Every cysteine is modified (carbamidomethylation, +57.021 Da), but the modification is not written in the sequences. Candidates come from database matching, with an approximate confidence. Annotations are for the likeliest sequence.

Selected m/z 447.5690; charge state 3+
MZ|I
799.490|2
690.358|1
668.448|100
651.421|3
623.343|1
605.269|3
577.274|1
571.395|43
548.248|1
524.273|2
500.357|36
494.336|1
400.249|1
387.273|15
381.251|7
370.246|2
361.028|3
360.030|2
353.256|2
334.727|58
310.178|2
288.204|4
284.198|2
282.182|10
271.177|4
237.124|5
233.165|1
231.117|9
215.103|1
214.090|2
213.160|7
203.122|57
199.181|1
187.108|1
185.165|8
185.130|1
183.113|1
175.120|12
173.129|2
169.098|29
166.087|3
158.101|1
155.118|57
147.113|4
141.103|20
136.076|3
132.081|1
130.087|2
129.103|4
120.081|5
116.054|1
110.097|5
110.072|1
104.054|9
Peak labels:
120.081	imm F
129.103	y1-H2O+
130.087	y1-NH3+
136.076	imm Y
147.113	y1+
310.178	y2+
524.273	y4+
548.248	b4+
577.274	a5+
605.269	b5+
623.343	y5+
Interpretation: REFN[Deamidated]GLVDVYK
Estimated probability: 80%
Lower-ranked matches: something unlisted (prob. 20%)

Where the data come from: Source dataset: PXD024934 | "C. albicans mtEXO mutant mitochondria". This sample is of Candida albicans origin. Recorded for this sample: material: isolated mitochondria; extract: FASP trypsin digest. Proteolytic enzyme: trypsin. Run on LTQ Orbitrap Elite, fragmented with HCD.